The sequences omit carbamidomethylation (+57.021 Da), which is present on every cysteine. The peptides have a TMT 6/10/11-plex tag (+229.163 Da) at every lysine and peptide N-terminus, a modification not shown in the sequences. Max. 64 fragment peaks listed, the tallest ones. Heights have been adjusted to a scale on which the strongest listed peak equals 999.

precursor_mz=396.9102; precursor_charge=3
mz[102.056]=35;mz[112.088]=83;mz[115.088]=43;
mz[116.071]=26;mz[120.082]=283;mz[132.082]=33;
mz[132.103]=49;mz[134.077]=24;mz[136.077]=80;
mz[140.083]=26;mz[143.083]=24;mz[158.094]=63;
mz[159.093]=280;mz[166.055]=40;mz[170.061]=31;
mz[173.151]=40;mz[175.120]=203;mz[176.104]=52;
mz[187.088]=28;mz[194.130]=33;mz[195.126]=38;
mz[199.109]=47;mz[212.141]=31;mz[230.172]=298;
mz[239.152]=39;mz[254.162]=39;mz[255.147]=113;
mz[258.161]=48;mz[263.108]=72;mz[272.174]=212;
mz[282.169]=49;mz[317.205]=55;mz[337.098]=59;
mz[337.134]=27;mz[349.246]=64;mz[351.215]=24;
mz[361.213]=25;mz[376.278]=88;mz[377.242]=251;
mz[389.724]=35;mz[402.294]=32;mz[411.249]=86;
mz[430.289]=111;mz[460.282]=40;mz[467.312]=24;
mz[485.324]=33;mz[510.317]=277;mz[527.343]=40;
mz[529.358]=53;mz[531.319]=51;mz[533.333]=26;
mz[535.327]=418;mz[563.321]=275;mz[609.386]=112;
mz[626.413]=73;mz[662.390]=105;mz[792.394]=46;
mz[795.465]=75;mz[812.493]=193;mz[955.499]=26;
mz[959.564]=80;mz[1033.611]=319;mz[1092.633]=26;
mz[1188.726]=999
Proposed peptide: FWVVRPR (0.99)
PTMs: only the fixed ones
Molecular formula: C55[13C]4H90N15[15N]O10
Theoretical neutral mass: 1187.7130 Da
Mass error: -3.6 ppm
Explained intensity: 69%
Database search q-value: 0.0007
Protein match: MCE family protein (pqiB, Q0KDU1)
Location: 123-129
Species: Cupriavidus necator
Fragment matches: 175.120 = y1+ | 272.174 = y2+ | 527.343 = y4+ | 626.413 = y5+ | 812.493 = y6+ | 377.242 = b1+ | 563.321 = b2+ | 662.390 = b3+ | 158.094 = y1-NH3+ | 254.162 = y2-H2O+ | 255.147 = y2-NH3+ | 411.249 = y3-NH3+ | 510.317 = y4-NH3+ | 609.386 = y5-NH3+ | 795.465 = y6-NH3+ | 349.246 = a1+ | 535.327 = a2+ | 1188.726 = precursor+ | 112.088 = Imm-R-NH3 | 120.082 = Imm-F | 159.093 = Imm-W | 230.172 = tag ion

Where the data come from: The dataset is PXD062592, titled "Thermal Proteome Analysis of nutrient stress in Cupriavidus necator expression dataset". The specimen is from Cupriavidus necator H16. Experimental condition: strain: H16; material: cells. Digestion enzyme: trypsin. Measurements were performed with Q Exactive as the instrument. Fragments with a clear isotope pattern were recalculated as singly charged ions.